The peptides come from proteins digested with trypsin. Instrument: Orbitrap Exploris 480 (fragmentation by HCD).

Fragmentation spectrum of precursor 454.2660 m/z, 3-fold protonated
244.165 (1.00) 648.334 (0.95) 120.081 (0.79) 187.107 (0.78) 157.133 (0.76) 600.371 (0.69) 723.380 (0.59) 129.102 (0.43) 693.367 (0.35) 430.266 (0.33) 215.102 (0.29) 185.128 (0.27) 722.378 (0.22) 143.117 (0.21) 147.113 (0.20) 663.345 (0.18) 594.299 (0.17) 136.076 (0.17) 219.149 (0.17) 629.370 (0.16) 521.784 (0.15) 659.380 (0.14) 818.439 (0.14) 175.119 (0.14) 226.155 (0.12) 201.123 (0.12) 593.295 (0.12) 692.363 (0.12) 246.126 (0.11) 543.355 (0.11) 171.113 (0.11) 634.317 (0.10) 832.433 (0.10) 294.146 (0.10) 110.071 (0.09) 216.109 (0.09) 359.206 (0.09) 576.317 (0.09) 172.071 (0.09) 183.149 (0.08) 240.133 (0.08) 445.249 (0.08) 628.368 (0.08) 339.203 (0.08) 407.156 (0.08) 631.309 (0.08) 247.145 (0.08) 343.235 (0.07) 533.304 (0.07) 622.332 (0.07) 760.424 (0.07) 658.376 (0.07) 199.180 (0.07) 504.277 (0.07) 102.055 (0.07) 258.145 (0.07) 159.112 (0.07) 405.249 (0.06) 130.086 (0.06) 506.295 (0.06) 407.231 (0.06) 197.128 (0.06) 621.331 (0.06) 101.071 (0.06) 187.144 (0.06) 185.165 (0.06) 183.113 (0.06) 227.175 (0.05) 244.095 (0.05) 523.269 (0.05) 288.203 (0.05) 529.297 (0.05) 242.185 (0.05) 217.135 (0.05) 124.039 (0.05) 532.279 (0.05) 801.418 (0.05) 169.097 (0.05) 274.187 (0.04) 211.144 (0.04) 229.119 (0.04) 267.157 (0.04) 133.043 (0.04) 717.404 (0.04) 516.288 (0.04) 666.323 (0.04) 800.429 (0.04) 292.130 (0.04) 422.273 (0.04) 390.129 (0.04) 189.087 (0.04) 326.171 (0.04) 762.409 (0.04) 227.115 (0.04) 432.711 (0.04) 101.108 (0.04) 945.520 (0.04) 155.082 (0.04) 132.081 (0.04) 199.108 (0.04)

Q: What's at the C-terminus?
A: K, that is, lysine.

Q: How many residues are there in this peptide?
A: 12 residues long.

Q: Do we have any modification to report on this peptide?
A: Modifications to report: none.

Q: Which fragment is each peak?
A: Imm-Q (101.071), a1 (101.108), y1-H2O (129.102), y1-NH3 (130.086), Imm-Y (136.076), y1 (147.113), y2-H2O (226.155), int. GLS-H2O (240.133), b2 (242.185), y2 (244.165), int. GLS (258.145), b4^2+ (267.157), y3 (343.235), b3 (405.249), int. YQD (407.156), y4 (430.266), b4 (533.304), y5 (543.355), y6 (600.371), b5-NH3 (631.309), b5 (648.334), b7-H2O (800.429), b7-NH3 (801.418), b7 (818.439)

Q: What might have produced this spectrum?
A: KIYQDLGLSVPK
How sure: 99%
Competing matches: n/a

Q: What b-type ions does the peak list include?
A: b2, b3, b4, b5 and b7.